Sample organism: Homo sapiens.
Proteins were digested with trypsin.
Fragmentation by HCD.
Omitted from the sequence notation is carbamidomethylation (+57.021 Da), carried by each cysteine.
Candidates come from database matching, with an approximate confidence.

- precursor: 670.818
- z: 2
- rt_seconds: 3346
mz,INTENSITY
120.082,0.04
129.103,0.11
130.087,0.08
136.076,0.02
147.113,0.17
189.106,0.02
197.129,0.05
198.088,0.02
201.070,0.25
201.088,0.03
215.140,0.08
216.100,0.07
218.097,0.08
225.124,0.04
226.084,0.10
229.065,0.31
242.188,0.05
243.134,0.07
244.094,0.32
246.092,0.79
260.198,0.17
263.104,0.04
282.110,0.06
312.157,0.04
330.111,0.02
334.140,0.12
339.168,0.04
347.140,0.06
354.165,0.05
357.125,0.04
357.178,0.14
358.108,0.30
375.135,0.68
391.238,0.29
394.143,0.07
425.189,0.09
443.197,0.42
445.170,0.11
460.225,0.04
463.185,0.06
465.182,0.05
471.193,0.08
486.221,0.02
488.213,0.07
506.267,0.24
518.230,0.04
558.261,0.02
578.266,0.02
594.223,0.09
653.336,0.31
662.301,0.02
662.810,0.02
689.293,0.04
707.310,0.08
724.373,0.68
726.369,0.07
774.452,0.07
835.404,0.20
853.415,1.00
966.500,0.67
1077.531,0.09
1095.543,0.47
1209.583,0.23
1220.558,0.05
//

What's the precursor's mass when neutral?
That works out to 1339.621 Da: (m/z − 1.00728) × 2.

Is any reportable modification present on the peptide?
Yes, the following: deamidation on N8.

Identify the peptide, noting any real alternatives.
- MNELEAFN[Deamidated]MLK (0.99)

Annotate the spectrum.
- y7, 853.42
- b2, 246.09
- b3, 375.14
- y6, 724.37
- y8, 966.50
- y9, 1095.54
- int NE, 244.09
- b2-NH3, 229.07
- y5, 653.34
- b3-NH3, 358.11
- y3, 391.24
- y4, 506.27
- y10, 1209.58
- y7-H2O, 835.40
- y2, 260.20
- y1, 147.11
- int NEL, 357.18
- int AFN[Deamidated], 334.14
- y1-H2O, 129.10
- int NE-H2O, 226.08
- y9-H2O, 1077.53
- b4-NH3, 471.19
- int EL-CO, 215.14
- a2, 218.10
- y1-NH3, 130.09
- int EL, 243.13
- int NE-CO, 216.10
- int FN[Deamidated]M, 394.14
- a3, 347.14
- int EAFN[Deamidated], 463.19
- y2-H2O, 242.19
- int AFN[Deamidated]M, 465.18
- b3-H2O, 357.13
- imm. F, 120.08
- int FN[Deamidated], 263.10
- int EL-H2O, 225.12
- int NEL-H2O, 339.17
- int EA, 201.09
- int NELE, 486.22
- precursor-NH3^2+, 662.30

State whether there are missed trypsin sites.
Zero.

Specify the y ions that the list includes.
y1, y2, y3, y4, y5, y6, y7, y8, y9 and y10.

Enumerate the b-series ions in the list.
b2 and b3.